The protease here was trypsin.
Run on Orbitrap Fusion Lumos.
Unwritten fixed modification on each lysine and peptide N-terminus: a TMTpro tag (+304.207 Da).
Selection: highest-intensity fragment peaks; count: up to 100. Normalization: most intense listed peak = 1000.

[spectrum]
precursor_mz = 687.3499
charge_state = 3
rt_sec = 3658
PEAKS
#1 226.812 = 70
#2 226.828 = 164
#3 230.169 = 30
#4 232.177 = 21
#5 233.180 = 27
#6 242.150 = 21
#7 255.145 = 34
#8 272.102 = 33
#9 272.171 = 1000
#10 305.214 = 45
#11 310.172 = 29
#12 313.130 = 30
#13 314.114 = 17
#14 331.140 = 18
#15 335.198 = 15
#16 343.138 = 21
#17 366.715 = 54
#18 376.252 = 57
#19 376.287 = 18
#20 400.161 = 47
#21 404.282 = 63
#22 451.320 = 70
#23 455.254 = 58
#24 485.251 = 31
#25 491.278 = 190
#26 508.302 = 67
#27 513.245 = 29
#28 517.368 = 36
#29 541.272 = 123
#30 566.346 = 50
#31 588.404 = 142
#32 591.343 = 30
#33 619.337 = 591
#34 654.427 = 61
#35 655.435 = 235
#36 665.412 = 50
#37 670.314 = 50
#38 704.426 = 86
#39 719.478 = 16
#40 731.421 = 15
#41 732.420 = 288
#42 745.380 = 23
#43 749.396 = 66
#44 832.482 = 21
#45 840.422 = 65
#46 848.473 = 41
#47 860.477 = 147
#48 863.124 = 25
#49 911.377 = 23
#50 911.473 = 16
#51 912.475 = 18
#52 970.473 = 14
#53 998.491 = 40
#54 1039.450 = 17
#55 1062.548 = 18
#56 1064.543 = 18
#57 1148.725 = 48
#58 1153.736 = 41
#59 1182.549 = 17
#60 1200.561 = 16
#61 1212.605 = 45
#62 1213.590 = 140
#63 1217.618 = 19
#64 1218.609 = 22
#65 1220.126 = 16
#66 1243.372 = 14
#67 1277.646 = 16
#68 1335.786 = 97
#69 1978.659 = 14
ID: ADQIQW[Oxidation]SAGIEPGDPR (prob. 90%)
PTMs: oxidation on W6 | Formula: C83[13C]7H139N23[15N]2O30 | Monoisotopic mass: 2059.0295 Da | Precursor error: -0.8 ppm | Explained intensity: 56% | Bonds covered: 11 of 15 | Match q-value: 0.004 | Order taken from the database: S7-A8, P12-D14, P15-R16
Annotated peaks:
ion	m/z
y2	272.171
b3	619.337
b4	732.420
b2	491.278
b5	860.477
y5	541.272
a4	704.426
y8	840.422
b1	376.252
y6	670.314
cleaved tag	305.214
y10	998.491
y2-NH3	255.145
a3	591.343
internal-QI	242.150
a5	832.482
internal-QW[Oxidation]	331.140
b6	1062.548
y11-H2O	1182.549
b9	1277.646
y11	1200.561